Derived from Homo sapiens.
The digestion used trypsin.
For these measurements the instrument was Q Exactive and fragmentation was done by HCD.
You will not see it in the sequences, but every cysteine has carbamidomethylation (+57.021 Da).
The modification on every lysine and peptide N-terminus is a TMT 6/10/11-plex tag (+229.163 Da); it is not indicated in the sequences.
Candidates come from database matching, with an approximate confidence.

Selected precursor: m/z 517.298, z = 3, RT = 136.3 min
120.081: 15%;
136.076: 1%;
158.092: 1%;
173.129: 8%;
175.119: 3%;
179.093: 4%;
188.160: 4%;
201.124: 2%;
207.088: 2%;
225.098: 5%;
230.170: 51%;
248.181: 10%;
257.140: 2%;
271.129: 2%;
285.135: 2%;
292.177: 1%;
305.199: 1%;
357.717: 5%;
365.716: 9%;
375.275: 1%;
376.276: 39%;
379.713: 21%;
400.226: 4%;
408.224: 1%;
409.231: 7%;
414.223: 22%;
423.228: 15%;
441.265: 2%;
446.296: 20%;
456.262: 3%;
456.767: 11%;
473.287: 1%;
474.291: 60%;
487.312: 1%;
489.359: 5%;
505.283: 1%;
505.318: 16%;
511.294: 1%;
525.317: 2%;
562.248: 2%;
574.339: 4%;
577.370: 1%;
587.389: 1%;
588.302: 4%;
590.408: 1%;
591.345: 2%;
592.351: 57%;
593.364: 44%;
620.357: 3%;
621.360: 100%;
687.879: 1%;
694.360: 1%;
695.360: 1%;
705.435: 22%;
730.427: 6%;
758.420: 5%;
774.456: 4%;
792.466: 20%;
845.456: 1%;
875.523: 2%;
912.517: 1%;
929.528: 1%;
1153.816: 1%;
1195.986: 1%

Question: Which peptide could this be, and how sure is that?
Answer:
1) PFFHSLSEK | 0.99

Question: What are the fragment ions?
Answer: y1 = 376.276 | y2 = 505.318 | y3 = 592.351 | y4 = 705.435 | y5 = 792.466 | y6 = 929.528 | b2 = 474.291 | b3 = 621.360 | b4 = 758.420 | b4²⁺ = 379.713 | b5 = 845.456 | b5²⁺ = 423.228 | y2-H2O = 487.312 | y3-H2O = 574.339 | y5-H2O = 774.456 | y6-H2O²⁺ = 456.262 | b5-H2O²⁺ = 414.223 | a2 = 446.296 | a3 = 593.364 | a4 = 730.427 | parent-H2O³⁺ = 511.294 | int(SL-CO) = 173.129 | int(SL) = 201.124 | int(HS-H2O) = 207.088 | int(HS) = 225.098 | int(FH-CO) = 257.140 | int(FH) = 285.135 | immonium F = 120.081 | intact tag = 230.170